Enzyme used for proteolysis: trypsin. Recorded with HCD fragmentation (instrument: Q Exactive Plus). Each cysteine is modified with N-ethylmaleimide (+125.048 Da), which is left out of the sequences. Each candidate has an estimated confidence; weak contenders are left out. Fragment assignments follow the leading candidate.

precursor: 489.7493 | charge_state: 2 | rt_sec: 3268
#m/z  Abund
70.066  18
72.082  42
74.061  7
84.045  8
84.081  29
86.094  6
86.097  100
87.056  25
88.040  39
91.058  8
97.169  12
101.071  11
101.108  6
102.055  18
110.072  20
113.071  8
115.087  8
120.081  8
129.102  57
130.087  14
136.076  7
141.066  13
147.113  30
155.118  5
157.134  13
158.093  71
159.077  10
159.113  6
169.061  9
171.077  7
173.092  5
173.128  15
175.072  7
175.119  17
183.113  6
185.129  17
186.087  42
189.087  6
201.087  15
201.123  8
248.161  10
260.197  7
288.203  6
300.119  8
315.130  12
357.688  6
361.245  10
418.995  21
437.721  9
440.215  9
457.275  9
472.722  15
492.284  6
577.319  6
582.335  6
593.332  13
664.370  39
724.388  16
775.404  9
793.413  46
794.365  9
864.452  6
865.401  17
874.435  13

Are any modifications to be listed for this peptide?
No, there is none to report.

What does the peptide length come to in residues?
9 residues in total.

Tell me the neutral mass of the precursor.
The neutral mass is 977.484 Da, from (m/z − 1.00728) × 2.

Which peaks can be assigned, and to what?
imm. T 74.061
imm. E-H2O 84.045
imm. K-NH3 84.081
imm. L/I 86.097
a(1) 87.056
imm. K 101.108
imm. E 102.055
y(1)-H2O 129.102
y(1)-NH3 130.087
y(1) 147.113
a(2) 158.093
b(2)-NH3 169.061
internal AT 173.092
b(2) 186.087
internal AE 201.087
y(2) 260.197
b(3) 315.130
y(3) 361.245
y(4) 492.284
y(5) 593.332
y(6) 664.370
y(7)-H2O 775.404
y(7) 793.413
y(8) 864.452

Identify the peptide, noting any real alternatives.
NAEATMTIK [very strong]

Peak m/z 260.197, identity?
The annotation at m/z 260.197 is y(2), which stands for the last 2 residues (IK), charge 1+.

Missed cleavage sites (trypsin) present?
It has none.

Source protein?
Uncharacterized protein, isoform F (CG10977, M9PBR6), residues 308 to 316; number of other genes with the same peptide: 4.

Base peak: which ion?
m/z: 86.097 | Ion: imm. L/I | Description: the immonium ion of leucine or isoleucine